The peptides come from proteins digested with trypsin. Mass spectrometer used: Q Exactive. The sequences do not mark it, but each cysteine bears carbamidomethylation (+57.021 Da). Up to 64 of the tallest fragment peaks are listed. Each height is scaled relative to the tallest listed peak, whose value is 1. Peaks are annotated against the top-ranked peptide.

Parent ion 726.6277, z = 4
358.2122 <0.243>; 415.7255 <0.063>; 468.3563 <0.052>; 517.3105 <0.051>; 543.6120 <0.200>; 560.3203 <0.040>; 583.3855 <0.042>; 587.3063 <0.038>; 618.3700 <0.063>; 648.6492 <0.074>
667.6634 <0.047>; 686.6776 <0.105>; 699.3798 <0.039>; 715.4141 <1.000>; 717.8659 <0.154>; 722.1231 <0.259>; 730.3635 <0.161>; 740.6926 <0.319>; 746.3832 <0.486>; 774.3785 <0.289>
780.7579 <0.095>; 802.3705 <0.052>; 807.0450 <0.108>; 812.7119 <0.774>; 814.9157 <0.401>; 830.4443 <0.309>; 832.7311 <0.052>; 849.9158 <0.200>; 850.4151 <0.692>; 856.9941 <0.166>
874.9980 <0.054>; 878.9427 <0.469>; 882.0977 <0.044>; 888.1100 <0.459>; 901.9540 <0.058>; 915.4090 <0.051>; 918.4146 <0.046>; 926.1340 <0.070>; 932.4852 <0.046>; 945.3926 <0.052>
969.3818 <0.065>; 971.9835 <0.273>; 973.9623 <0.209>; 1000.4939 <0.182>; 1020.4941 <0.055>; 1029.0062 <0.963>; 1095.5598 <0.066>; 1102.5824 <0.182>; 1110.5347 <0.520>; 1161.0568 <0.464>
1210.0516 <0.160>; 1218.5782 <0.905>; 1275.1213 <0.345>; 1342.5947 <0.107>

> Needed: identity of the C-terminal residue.
The residue is arginine (R).

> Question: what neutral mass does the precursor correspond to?
Multiplying (m/z − 1.00728) by 4 gives a neutral mass of 2902.482 Da.

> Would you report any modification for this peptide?
No, none to report.

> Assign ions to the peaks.
358.2122 is y6(2+) | 415.7255 is y7(2+) | 468.3563 is b4 | 517.3105 is y4 | 543.6120 is y16(3+) | 583.3855 is b5 | 715.4141 is y6 | 717.8659 is y14(2+) | 722.1231 is precursor-18(4+) | 730.3635 is b22(3+) | 740.6926 is y22(3+) | 746.3832 is y15(2+) | 774.3785 is y23(3+) | 812.7119 is y24(3+) | 814.9157 is y16(2+) | 830.4443 is y7 | 878.9427 is y18(2+) | 888.1100 is y26(3+) | 971.9835 is y19(2+) | 1000.4939 is y20(2+) | 1020.4941 is y21-17(2+) | 1029.0062 is y21(2+) | 1102.5824 is y10 | 1110.5347 is y22(2+) | 1161.0568 is y23(2+) | 1210.0516 is y24-17(2+) | 1218.5782 is y24(2+) | 1275.1213 is y25(2+)

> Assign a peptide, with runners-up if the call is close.
1) KIIIDTYGGWGAHGGGAFSGKDPTKVDR 99%